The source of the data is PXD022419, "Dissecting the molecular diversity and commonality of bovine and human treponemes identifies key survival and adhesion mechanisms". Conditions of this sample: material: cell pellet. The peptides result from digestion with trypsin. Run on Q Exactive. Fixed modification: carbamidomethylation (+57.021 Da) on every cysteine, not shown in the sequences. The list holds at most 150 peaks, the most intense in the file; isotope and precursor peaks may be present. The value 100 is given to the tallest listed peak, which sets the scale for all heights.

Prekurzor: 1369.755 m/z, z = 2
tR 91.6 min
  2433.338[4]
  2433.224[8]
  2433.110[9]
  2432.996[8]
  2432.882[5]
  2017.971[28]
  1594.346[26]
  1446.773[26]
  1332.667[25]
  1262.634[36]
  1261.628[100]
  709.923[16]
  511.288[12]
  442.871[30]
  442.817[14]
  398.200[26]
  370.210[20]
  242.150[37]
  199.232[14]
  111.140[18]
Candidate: ALGLEPGSGVLLSVLAPAWQFTEVQR (prob. 0.60)
Fragment assignments: b3 242.150, int(PGSGV) 398.200, int(PGSGVL) 511.288, y10 1261.628, y10 iso1 1262.634, y11 1332.667